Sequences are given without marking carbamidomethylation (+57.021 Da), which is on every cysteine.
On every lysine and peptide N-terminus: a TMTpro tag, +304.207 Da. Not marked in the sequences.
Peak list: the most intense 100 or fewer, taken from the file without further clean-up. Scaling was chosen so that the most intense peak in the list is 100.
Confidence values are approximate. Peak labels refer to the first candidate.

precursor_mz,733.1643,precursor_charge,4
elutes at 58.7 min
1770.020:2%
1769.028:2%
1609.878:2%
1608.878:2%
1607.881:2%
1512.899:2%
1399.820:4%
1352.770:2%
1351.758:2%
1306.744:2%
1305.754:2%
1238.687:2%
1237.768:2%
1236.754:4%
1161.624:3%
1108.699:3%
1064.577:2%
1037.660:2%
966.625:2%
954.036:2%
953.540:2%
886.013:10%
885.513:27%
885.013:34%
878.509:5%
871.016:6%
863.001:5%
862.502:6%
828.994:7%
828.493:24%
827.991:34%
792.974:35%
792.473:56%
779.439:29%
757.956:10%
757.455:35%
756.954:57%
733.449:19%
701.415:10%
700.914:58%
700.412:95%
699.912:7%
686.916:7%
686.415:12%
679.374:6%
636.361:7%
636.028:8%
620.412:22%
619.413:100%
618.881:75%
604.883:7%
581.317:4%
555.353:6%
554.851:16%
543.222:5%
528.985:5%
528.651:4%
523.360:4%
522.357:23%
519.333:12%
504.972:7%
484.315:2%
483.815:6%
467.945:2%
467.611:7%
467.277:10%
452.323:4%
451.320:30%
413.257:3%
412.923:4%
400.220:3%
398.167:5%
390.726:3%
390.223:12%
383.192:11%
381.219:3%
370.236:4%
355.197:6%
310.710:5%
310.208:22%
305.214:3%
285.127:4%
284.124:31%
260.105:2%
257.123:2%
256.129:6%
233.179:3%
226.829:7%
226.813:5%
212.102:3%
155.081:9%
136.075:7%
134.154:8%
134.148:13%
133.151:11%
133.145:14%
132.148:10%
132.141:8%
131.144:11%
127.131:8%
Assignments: 127.13: reporter ion, 131.14: reporter ion, 132.14: reporter ion, 132.15: reporter ion, 133.15: reporter ion, 133.15: reporter ion, 134.15: reporter ion, 134.15: reporter ion, 136.08: Imm-Y, 155.08: internal-PG, 212.10: internal-NP, 257.12: internal-AAN, 260.11: internal-VC, 284.12: internal-PGE, 285.13: internal-PGE isotope, 305.21: intact tag, 310.21: y3++, 310.71: y3++ isotope, 383.19: internal-PGEV, 390.22: y4++, 390.73: y4++ isotope, 398.17: internal-NPGE, 451.32: y1, 452.32: y1 isotope, 483.82: b3++, 484.32: b3++ isotope, 519.33: b4++, 522.36: y2, 523.36: y2 isotope, 543.22: internal-PGEVC, 554.85: b5++, 555.35: b5++ isotope, 581.32: y8++, 618.88: b6++, 619.41: y3, 620.41: y3 isotope, 700.41: b7++, 700.91: b7++ isotope, 701.42: b7++ 2nd isotope, 756.95: b8++, 757.46: b8++ isotope, 757.96: b8++ 2nd isotope, 779.44: y4, 792.47: b9++, 792.97: b9++ isotope, 827.99: b10++, 828.49: b10++ isotope, 828.99: b10++ 2nd isotope, 878.51: y5, 885.01: b11++, 885.51: b11++ isotope, 886.01: b11++ 2nd isotope, 953.54: b13-NH3++, 954.04: b13-NH3++ isotope, 966.63: b3, 1037.66: b4, 1064.58: y7, 1108.70: b5, 1161.62: y8, 1236.75: b6, 1237.77: b6 isotope, 1399.82: b7, 1512.90: b8, 1769.03: b11, 1770.02: b11 isotope
Assignment: KTQAAQYIAANPGEVCPAK
Confidence: almost certain, 99%
Modifications: only the fixed ones | Molecular formula: C111[13C]21H216N28[15N]6O37S | Calculated mass: 2928.6313 Da | Precursor mass error: -1.1 ppm | Neutral mass: 2928.628 Da | Stretches of unproven order: K1-Q3, G13-E14

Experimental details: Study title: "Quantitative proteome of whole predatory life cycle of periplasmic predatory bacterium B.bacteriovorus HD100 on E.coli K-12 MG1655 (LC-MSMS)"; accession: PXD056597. Sampled organism(s): Bdellovibrio bacteriovorus HD100. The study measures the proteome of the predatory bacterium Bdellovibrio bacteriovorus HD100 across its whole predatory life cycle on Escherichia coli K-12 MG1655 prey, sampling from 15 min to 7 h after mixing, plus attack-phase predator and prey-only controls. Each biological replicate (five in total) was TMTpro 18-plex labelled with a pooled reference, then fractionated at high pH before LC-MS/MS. Sample details: strain: HD100 and K-12 MG1655; material: cell pellet; genotype: wild type; medium: Ca/HEPES buffer. Proteolytic enzyme: trypsin. These spectra were measured on Orbitrap Fusion Lumos.